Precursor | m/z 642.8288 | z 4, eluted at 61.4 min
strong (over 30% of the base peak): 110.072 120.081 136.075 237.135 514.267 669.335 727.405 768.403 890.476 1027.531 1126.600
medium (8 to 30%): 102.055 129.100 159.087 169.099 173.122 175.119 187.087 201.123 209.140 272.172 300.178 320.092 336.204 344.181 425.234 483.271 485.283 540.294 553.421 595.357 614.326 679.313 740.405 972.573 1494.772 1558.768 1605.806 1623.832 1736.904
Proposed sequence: HVVFGEVLEGM(+15.99)DIVHYIENVPR, near certain
Modifications: oxidation on M11; Monoisotopic mass: 2567.2842 Da; Precursor mass error: +0.7 ppm
Peak identities: 175.12 -> y1+ +R, 272.17 -> y2+ +P, 485.28 -> y4+ +NV, 614.33 -> y5+ +E, 727.41 -> y6+ +I, 890.48 -> y7+ +Y, 1027.53 -> y8+ +H, 514.27 -> y8++, 1126.60 -> y9+ +V, 1558.77 -> y13+, 237.14 -> b2+ +HV, 336.20 -> b3+ +V, 483.27 -> b4+ +F, 540.29 -> b5+ +G, 669.34 -> b6+ +E, 768.40 -> b7+ +V, 1494.77 -> y13-CH4SO+, 1736.90 -> y15-CH4SO+, 209.14 -> a2+, 740.41 -> a7+, 320.09 -> int. GM(+15.99)D, 102.06 -> E immonium, 110.07 -> H immonium, 120.08 -> F immonium, 136.08 -> Y immonium

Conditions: Proteins were cut into peptides with trypsin.